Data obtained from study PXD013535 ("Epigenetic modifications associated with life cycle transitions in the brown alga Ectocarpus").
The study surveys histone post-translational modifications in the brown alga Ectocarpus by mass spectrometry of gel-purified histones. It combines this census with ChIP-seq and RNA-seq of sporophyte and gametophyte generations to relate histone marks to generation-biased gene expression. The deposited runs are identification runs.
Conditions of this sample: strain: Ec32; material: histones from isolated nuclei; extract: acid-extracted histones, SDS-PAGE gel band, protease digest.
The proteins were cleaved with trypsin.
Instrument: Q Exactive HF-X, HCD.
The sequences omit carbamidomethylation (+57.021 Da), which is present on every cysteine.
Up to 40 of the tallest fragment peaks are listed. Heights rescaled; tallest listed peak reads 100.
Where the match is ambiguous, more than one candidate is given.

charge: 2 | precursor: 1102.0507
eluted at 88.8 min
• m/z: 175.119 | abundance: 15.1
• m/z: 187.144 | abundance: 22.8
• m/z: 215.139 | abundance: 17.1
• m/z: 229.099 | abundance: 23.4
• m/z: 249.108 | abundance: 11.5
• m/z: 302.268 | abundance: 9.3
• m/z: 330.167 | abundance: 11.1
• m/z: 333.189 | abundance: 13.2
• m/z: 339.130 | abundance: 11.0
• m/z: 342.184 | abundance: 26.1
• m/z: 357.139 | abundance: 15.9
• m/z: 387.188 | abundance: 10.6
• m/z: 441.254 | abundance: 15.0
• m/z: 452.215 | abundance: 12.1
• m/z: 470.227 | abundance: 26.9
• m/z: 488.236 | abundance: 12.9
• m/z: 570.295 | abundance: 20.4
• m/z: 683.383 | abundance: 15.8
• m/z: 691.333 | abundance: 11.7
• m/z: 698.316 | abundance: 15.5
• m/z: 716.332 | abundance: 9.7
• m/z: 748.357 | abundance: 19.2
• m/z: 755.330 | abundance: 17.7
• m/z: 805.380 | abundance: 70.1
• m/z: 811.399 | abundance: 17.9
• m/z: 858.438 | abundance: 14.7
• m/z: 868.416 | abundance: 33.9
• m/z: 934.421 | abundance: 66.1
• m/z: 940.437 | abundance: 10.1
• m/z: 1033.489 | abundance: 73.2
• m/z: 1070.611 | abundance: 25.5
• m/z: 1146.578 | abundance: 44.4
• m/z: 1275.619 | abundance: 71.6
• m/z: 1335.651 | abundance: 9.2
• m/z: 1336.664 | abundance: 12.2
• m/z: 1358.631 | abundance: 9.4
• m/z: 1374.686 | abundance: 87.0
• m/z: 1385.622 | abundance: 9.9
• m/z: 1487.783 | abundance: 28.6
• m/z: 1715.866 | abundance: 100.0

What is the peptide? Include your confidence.
TLDGTPMIVEIVEGGGATESAR [99%]

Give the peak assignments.
- 175.119: y1
- 187.144: a2
- 215.139: b2
- 229.099: internal-PM
- 330.167: b3
- 333.189: y3
- 342.184: internal-PMI
- 387.188: b4
- 441.254: internal-PMIV
- 470.227: b5-H2O
- 488.236: b5
- 570.295: internal-PMIVE
- 683.383: internal-PMIVEI
- 691.333: y7
- 698.316: b7-H2O
- 716.332: b7
- 748.357: y8
- 805.380: y9
- 811.399: b8-H2O
- 858.438: y17^2+
- 934.421: y10
- 1033.489: y11
- 1146.578: y12
- 1275.619: y13
- 1374.686: y14
- 1487.783: y15
- 1715.866: y17

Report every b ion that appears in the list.
b2, b3, b4, b5 and b7.

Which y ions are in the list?
y1, y3, y7, y8, y9, y10, y11, y12, y13, y14, y15 and y17.